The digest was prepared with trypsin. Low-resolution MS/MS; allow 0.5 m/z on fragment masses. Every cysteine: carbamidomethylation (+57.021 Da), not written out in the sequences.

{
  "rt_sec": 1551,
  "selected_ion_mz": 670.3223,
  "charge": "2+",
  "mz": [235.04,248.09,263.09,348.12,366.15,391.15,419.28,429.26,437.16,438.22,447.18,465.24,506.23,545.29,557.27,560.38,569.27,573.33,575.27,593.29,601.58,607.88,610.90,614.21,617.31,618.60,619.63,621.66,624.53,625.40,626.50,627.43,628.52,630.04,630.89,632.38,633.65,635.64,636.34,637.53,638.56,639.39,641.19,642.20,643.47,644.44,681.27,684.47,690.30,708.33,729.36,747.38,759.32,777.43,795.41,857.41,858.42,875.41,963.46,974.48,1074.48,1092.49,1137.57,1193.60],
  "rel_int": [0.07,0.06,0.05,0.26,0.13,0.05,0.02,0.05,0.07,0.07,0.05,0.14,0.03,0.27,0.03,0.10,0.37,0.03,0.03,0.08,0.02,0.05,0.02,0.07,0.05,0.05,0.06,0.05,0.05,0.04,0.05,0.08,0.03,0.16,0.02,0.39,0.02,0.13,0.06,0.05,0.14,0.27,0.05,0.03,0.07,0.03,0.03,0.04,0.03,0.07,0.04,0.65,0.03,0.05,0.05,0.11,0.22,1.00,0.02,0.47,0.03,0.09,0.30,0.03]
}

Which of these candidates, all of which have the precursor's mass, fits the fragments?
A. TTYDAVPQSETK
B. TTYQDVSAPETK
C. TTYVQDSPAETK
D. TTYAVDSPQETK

Final answer: C, TTYVQDSPAETK. Totals of matched b and y ions: 9 for A, 13 for B, 18 for C and 10 for D.

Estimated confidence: 0.99
Annotation: 248.09 y2, 348.12 b3-H2O, 366.15 b3, 437.16 a4, 447.18 b4-H2O, 465.24 b4, 545.29 y5, 560.38 y10-H2O^2, 569.27 y10^2, 575.27 b5-H2O, 593.29 b5, 632.38 y6, 690.30 b6-H2O, 708.33 b6, 729.36 y7-H2O, 747.38 y7, 777.43 b7-H2O, 795.41 b7, 857.41 y8-H2O, 858.42 y8-NH3, 875.41 y8, 963.46 b9, 974.48 y9, 1074.48 b10-H2O, 1092.49 b10, 1137.57 y10, 1193.60 b11